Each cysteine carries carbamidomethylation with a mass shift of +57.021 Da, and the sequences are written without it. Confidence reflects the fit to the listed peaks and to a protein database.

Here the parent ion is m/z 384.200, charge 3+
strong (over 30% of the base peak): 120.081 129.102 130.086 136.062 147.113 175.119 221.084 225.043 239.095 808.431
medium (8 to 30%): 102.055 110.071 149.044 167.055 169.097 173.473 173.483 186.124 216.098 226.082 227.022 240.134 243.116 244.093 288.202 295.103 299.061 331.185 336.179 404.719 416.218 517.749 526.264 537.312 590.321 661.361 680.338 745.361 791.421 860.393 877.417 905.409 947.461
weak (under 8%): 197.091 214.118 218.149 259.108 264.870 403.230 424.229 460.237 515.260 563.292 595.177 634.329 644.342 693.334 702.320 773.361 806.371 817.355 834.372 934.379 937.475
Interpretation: VNEFARESAK - almost certain, 99%
Calculated mass: 1149.5778 Da
Backbone bonds with an ion: 7 of 9
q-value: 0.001
Fragment ions: 129.10 = y1-H2O, 147.11 = y1, 130.09 = y1-NH3, 808.43 = y7, 120.08 = imm F, 661.36 = y6, 331.19 = y6++, 526.26 = y9++, 404.72 = y7++, 102.06 = imm E, 590.32 = y5, 416.22 = y4-H2O, 186.12 = a2, 517.75 = y9-NH3++, 937.48 = y8, 197.09 = b2-NH3, 218.15 = y2, 214.12 = b2, 460.24 = y8-H2O++

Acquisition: Species sampled: Alicyclobacillus acidoterrestris. The study asks how the juice-spoilage bacterium Alicyclobacillus acidoterrestris responds to acid stress at the level of protein phosphorylation. Log-phase cells were moved into medium at pH 2.0, 2.5, 3.0 or 4.0 (control) for 20 or 60 minutes and analysed by quantitative phosphoproteomics. Conditions of this sample: material: cells; medium: AAM medium. Digestion: trypsin. Acquisition details: instrument Q Exactive HF, fragmentation HCD.